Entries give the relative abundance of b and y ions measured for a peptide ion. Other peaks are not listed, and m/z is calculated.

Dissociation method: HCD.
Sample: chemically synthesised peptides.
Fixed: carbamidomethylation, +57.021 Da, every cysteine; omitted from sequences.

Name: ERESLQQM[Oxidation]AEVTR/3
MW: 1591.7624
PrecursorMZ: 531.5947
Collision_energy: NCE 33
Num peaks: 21
175.119 49 y1
208.100 5 b3++
276.167 15 y2
286.151 8 b2
308.158 4 b5++
361.679 3 y6++
372.188 11 b6++
375.235 39 y3
415.194 5 b3
425.708 3 y7++
436.217 7 b7++
502.226 40 b4
504.278 56 y4
509.735 4 b8++
575.315 100 y5
615.310 72 b5
722.350 30 y6
743.368 57 b6
850.409 19 y7
871.427 21 b7
1018.462 2 b8

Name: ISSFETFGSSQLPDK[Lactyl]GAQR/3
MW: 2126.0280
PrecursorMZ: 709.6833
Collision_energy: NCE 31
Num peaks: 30
175.119 7 y1
201.123 7 b2
288.155 3 b3
303.178 3 y2
316.180 3 y5++
373.693 1 y6++
374.215 1 y3
422.220 50 y7++
431.236 8 y4
435.224 2 b4
478.762 4 y8++
542.791 1 y9++
564.266 2 b5
631.352 20 y5
665.314 4 b6
731.868 1 y13++
746.379 6 y6
782.392 1 y14++
812.383 1 b7
843.432 100 y7
869.404 1 b8
877.418 1 b16++
920.447 1 y16++
956.436 1 b9
956.516 7 y8
1043.468 1 b10
1084.575 3 y9
1171.527 5 b11
1284.611 1 b12
1315.660 1 y12

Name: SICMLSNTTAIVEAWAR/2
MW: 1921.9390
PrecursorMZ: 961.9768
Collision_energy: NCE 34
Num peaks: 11
175.119 24 y1
201.123 4 b2
246.156 27 y2
361.154 1 b3
432.235 29 y3
492.194 8 b4
503.272 48 y4
632.315 33 y5
806.354 2 b7
1291.638 100 b12
1677.797 3 b15

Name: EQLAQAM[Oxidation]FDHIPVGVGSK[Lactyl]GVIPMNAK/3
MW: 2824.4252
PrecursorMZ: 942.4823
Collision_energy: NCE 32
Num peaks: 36
147.113 26 y1
218.150 13 y2
258.108 58 b2
332.193 14 y3
371.193 21 b3
442.230 4 b4
463.233 5 y4
560.286 100 y5
570.288 4 b5
594.261 1 b10++
673.370 22 y6
748.864 5 b13++
763.424 3 y15++
772.439 3 y7
777.375 6 b14++
788.361 8 b7
829.460 29 y8
855.419 2 b16++
888.495 2 y17++
1029.576 4 y9
1116.608 7 y10
1128.579 10 y21++
1173.630 13 y11
1187.515 10 b10
1192.609 3 y22++
1228.127 2 y23++
1247.627 1 b23++
1272.698 3 y12
1284.669 3 y24++
1300.599 15 b11
1329.719 9 y13
1496.720 6 b13
1525.841 11 y15
1638.925 1 y16
1652.810 3 b15
1709.832 2 b16

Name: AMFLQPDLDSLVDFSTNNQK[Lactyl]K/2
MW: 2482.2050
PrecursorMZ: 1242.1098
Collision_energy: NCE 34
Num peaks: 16
147.113 5 y1
203.085 57 b2
347.229 14 y2
350.153 100 b3
463.237 16 b4
589.330 16 y4
703.373 14 y5
804.421 14 y6
891.453 29 y7
1038.521 27 y8
1153.548 30 y9
1252.617 22 y10
1365.701 10 y11
1452.733 17 y12
1567.760 5 y13
1892.924 20 y16

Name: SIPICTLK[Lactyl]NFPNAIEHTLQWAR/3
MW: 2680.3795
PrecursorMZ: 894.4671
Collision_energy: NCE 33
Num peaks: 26
175.119 27 y1
201.123 16 b2
246.156 7 y2
298.176 11 b3
432.235 18 y3
456.246 24 y7++
560.294 15 y4
612.828 7 y10++
673.378 16 y5
718.376 62 y12++
774.426 33 y6
791.910 31 y13++
821.437 14 b14++
848.931 17 y14++
911.485 50 y7
948.989 40 y15++
1005.531 21 y16++
1040.527 67 y8
1056.055 9 y17++
1153.611 22 y9
1224.648 13 y10
1254.141 12 b21++
1338.691 14 y11
1435.744 100 y12
1582.812 12 y13
1696.855 22 y14

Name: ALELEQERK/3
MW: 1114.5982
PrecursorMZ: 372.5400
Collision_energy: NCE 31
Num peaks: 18
147.113 27 y1
152.111 6 y2++
185.128 65 b2
216.632 1 y3++
280.661 4 y4++
303.214 33 y2
314.171 3 b3
345.182 10 y5++
401.725 32 y6++
427.255 1 b4
432.257 32 y3
466.246 100 y7++
522.788 45 y8++
556.298 1 b5
560.315 25 y4
689.358 31 y5
802.442 11 y6
931.484 2 y7

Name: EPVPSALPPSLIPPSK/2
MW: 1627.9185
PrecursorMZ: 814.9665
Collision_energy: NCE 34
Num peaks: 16
147.113 16 y1
227.103 12 b2
234.145 6 y2
326.171 8 b3
331.198 11 y3
428.250 100 y4
468.282 11 y9++
541.334 4 y5
694.377 5 b7
838.503 6 y8
935.556 77 y9
1048.640 8 y10
1119.677 5 y11
1201.683 7 b12
1206.709 5 y12
1303.762 22 y13